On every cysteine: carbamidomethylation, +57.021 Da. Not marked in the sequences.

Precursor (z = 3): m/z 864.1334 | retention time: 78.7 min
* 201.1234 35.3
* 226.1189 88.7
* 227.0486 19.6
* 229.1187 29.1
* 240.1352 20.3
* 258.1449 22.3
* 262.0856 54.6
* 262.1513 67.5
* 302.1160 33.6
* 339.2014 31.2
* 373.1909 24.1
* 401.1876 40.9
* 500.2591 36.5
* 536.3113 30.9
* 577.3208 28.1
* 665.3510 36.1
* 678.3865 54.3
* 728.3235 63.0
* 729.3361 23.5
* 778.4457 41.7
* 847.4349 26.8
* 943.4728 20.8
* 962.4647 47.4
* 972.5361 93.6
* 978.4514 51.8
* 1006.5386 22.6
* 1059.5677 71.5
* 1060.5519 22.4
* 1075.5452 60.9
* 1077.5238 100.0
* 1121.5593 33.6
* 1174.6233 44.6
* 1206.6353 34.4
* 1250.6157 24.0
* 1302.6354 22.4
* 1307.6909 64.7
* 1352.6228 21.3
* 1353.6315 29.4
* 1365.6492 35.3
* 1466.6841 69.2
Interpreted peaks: y5 (577.3208), y9 (972.5361), y10 (1059.5677), y11 (1206.6353), y12 (1307.6909), b2 (229.1187), a2 (201.1234), PGM(ox) internal (302.1160), PGM(ox)V internal (401.1876)
Leading candidate: VETGILK(carb)PGM(ox)VVTFSPANITTEVK
Reliability: very weak, 35%
Alternative assignments: none found
Observed mass: 2589.378 Da

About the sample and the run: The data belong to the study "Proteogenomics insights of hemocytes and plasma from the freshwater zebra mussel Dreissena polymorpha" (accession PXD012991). In terms of species, the sample is from Dreissena polymorpha. Protease for the digest: trypsin. The peptides were measured on Q Exactive.